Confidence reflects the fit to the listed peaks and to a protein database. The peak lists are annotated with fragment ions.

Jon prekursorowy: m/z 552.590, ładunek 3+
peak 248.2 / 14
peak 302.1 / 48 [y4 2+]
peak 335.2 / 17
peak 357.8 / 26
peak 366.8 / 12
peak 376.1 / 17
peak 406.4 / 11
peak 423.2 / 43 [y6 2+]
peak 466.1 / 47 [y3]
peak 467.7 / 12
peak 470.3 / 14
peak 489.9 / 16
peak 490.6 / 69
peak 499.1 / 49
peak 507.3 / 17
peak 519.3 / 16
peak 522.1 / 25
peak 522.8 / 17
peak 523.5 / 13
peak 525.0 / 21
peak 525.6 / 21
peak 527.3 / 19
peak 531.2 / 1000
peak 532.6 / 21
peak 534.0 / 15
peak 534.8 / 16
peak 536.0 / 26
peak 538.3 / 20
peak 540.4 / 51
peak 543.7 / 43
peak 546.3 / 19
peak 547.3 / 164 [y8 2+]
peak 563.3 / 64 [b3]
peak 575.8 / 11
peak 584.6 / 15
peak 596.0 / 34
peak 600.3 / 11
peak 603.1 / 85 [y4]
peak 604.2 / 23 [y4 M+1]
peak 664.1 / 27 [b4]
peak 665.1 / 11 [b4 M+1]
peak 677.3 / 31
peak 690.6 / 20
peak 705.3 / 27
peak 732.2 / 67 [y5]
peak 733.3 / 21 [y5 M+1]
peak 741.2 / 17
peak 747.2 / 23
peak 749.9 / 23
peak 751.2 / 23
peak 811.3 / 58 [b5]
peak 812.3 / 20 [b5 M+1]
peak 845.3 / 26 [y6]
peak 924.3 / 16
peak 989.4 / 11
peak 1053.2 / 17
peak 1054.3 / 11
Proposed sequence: [TMT6plex]-M[Oxidation]ADTFLEHMC[Carbamidomethyl]R
Estimated probability: 0.99
Could also be: none
Monoisotopic mass: 1654.7469 Da; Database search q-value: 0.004; Neutral mass: 1654.748 Da; Peptide ends: one end was not made by the enzyme; Order not fixed by the main ion series: M1-D3, M9-R11

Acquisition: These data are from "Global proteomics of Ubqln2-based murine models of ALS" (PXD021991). The study covers Homo sapiens and Mus musculus. The sample: material: hippocampus; tmt channels: Ubqln2 knockout and wild type littermates mixed; method: TMT10-plex SPS-MS3, Orbitrap Fusion; fraction: 9. Enzyme used for proteolysis: trypsin. Fragmented by CID. Low-resolution MS/MS; allow 0.5 m/z on fragment masses.